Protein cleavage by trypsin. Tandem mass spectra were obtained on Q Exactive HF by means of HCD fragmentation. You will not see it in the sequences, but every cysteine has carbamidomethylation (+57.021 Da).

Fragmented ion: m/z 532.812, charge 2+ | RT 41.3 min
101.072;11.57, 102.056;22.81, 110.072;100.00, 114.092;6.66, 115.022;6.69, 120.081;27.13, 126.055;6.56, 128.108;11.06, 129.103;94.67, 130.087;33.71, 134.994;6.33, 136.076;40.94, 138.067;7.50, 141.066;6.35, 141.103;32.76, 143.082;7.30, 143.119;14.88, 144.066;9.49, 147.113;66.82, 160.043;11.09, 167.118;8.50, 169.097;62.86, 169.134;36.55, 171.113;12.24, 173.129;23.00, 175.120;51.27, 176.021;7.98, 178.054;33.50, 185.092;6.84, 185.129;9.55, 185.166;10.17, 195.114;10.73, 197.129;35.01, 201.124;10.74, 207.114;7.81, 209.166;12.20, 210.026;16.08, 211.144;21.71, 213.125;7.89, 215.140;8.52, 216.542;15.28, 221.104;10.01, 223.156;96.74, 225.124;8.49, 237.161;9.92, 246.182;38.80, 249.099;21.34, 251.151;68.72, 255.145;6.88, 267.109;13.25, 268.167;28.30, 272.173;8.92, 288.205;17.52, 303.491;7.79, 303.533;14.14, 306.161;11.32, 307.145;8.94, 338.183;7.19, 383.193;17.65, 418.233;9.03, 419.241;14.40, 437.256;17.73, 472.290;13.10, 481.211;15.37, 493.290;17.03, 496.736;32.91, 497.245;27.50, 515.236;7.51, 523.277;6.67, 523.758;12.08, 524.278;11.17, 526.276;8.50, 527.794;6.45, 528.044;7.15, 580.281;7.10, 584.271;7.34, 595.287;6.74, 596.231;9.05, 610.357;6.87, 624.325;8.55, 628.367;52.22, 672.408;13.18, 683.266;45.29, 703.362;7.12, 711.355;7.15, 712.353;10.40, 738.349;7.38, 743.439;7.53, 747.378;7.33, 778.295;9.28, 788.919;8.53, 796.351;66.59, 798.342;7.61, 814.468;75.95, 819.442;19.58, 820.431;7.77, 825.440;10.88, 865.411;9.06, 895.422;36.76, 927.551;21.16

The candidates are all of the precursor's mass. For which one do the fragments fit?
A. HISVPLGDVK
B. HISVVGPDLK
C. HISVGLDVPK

HISVPLGDVK, listed as A.

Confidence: 99%
Fragment matches:
110.072: H immonium
129.103: y1-H2O
130.087: y1-NH3
147.113: y1
223.156: a2
246.182: y2
251.151: b2
268.167: int. PLG
338.183: b3
383.193: int. PLGD
418.233: y4
419.241: b4-H2O
437.256: b4
610.357: y6-H2O
628.367: y6
814.468: y8
819.442: b8
927.551: y9